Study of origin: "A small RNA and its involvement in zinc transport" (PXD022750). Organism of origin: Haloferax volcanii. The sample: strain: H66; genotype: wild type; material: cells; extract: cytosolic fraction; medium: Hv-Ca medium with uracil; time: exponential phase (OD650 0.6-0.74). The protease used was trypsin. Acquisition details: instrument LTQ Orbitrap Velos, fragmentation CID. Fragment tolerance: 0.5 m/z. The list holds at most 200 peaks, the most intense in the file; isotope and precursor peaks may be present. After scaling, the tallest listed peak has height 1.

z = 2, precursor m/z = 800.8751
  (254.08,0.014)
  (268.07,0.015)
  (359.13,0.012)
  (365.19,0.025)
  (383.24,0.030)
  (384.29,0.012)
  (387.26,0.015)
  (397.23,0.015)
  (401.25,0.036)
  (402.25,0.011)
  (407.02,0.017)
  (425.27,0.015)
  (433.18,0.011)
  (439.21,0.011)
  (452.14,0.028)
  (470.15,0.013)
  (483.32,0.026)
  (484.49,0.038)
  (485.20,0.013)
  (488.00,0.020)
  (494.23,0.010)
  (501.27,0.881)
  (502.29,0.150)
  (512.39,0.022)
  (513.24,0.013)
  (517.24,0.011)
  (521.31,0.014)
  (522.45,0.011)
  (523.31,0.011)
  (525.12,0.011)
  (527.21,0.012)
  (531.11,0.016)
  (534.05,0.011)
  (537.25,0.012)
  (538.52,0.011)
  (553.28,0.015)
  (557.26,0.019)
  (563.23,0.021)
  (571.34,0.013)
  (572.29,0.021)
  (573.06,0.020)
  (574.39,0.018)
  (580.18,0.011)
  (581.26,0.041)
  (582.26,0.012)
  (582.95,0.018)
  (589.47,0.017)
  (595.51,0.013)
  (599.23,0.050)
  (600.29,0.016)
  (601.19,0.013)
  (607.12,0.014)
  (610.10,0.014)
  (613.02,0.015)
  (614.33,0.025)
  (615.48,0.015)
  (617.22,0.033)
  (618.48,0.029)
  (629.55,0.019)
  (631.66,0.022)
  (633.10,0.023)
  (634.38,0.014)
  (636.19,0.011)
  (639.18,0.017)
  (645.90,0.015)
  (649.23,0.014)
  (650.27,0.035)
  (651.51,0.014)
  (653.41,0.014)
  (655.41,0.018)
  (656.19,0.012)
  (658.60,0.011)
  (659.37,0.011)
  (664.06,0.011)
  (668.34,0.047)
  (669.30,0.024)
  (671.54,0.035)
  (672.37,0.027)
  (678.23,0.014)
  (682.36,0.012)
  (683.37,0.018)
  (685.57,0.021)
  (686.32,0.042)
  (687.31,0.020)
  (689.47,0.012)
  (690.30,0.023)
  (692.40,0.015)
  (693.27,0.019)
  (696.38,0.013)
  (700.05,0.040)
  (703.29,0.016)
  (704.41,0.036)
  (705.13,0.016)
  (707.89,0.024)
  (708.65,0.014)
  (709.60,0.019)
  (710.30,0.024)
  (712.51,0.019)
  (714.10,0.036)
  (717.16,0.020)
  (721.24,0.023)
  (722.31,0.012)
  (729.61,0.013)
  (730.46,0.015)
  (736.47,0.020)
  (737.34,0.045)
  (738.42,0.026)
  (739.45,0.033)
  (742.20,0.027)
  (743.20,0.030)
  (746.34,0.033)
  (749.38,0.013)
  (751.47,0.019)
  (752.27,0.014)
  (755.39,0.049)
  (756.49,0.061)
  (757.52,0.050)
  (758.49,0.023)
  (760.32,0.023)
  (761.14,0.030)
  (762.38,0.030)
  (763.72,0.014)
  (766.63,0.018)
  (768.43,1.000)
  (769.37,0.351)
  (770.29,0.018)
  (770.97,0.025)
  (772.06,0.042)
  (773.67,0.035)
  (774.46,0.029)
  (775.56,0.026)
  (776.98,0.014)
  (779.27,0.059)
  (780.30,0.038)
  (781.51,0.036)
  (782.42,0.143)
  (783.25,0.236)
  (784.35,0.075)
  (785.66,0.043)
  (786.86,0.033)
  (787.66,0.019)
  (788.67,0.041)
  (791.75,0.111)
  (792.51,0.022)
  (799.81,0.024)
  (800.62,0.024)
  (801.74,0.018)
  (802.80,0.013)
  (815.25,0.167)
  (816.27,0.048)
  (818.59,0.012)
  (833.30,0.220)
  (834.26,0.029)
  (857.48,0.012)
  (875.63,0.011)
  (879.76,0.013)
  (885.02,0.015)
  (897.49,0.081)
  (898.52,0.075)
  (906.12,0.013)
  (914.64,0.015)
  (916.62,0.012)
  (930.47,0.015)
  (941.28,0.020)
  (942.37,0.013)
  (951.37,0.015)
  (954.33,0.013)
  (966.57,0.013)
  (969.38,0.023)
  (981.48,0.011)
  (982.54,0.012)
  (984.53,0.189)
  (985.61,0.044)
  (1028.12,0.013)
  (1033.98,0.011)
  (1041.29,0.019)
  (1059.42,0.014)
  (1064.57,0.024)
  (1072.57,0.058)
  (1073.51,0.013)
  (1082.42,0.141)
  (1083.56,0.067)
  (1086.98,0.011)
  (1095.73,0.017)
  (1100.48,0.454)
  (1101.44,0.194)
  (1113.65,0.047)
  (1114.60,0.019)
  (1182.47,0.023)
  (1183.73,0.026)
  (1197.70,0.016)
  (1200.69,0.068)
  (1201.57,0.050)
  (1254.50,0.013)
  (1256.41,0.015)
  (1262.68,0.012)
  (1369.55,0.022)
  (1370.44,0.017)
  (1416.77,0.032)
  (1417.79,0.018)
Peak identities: 501.27 y5, 614.33 y6, 768.43 y8, 897.49 y9, 984.53 y10, 1113.65 y11, 401.25 b4, 617.22 b6, 704.41 b7, 833.30 b8, 1100.48 b11, 1369.55 b14, 483.32 y5-H2O, 383.24 b4-H2O, 599.23 b6-H2O, 686.32 b7-H2O, 815.25 b8-H2O, 969.38 b10-H2O, 1082.42 b11-H2O, 791.75 precursor-H2O++, 402.25 b4 M+1, 502.29 y5 M+1, 600.29 b6-H2O M+1, 687.31 b7-H2O M+1, 769.37 y8 M+1, 816.27 b8-H2O M+1, 834.26 b8 M+1, 985.61 y10 M+1, 1083.56 b11-H2O M+1, 1101.44 b11 M+1, 1114.60 y11 M+1, 1370.44 b14 M+1
Likeliest peptide: PSSESESEPGIPTAGR (prob. 0.99)
PTMs: none
Elemental formula: C65H105N19O28
Calculated mass: 1599.7376 Da
Explained intensity: 54%
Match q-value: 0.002
Measured neutral mass: 1599.736 Da